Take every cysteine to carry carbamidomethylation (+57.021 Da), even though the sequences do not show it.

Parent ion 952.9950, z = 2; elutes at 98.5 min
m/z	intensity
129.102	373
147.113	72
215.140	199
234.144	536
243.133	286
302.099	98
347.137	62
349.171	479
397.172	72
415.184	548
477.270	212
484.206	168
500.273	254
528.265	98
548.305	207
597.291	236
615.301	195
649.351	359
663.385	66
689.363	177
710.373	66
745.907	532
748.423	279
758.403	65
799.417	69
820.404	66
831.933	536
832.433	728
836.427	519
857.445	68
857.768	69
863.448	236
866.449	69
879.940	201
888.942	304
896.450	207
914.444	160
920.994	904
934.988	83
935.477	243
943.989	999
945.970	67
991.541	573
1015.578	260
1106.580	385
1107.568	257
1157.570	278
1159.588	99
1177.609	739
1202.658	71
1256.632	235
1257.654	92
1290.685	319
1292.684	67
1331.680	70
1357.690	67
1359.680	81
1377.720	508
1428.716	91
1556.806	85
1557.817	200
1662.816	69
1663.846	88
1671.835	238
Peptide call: LEGDLSLADKDVTAKDSK
Conf.: 99%
Mods: none | Calculated monoisotopic mass: 1903.9739 Da | Mass error: +0.8 ppm | Share of listed intensity explained: 78% | Bonds covered: 16 of 17
Interpreted peaks: y1-H2O at 129.102, y1 at 147.113, a2 at 215.140, y2 at 234.144, b2 at 243.133, EGD internal at 302.099, y3 at 349.171, b4-H2O at 397.172, b4 at 415.184, y4 at 477.270, a5 at 500.273, b5 at 528.265, y5 at 548.305, b6-H2O at 597.291, b6 at 615.301, y6 at 649.351, y13 2+ at 689.363, b7-H2O at 710.373, y14 2+ at 745.907, y7 at 748.423, b8 at 799.417, y16 2+ at 831.933, y16 2+ isotope at 832.433, b16 2+ at 836.427, y8 at 863.448, b17 2+ at 879.940, y17 2+ at 896.450, b9 at 914.444, parent-H2O 2+ at 943.989, y9 at 991.541, y10 at 1106.580, b11 at 1157.570, y11-H2O at 1159.588, y11 at 1177.609, b12 at 1256.632, y12 at 1290.685, b13 at 1357.690, y13 at 1377.720, b14 at 1428.716, b15 at 1556.806, b16 at 1671.835

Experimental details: Organism(s): Homo sapiens. These are HCD spectra.